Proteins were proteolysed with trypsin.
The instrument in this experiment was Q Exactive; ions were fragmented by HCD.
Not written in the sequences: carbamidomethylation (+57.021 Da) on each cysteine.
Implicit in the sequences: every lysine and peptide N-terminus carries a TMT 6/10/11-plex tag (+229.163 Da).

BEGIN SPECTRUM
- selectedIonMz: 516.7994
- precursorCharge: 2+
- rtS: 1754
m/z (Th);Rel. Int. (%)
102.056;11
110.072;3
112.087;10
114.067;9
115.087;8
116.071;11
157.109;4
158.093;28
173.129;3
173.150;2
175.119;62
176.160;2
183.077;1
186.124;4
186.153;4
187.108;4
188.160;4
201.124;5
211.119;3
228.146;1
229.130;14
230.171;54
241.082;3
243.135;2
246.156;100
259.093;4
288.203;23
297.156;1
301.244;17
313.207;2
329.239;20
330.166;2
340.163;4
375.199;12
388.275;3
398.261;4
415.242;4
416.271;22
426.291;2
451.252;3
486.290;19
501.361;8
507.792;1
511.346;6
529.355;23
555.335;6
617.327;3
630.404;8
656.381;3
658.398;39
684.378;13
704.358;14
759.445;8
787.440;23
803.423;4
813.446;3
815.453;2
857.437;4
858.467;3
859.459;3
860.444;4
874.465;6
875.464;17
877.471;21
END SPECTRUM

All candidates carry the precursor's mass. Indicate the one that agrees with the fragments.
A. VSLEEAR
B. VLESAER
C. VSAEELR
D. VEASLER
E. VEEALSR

Pick A, VSLEEAR. How many b and y ions does each candidate match? 10 for A, 6 for B, 7 for C, 4 for D and 4 for E.

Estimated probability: 0.99
Fragment matches:
ion	m/z
Imm-E	102.056
Imm-R-NH3	112.087
y1-H2O	157.109
y1-NH3	158.093
SL-CO internal	173.129
y1	175.119
SL internal	201.124
y2-H2O	228.146
y2-NH3	229.130
intact tag	230.171
EE-H2O internal	241.082
LE internal	243.135
y2	246.156
EE internal	259.093
a1	301.244
b1	329.239
SLE internal	330.166
y3	375.199
a2	388.275
b2-H2O	398.261
b2	416.271
a3	501.361
prec-H2O++	507.792
b3-H2O	511.346
b3	529.355
y5	617.327
a4	630.404
b4	658.398
y6	704.358
a5	759.445
b5	787.440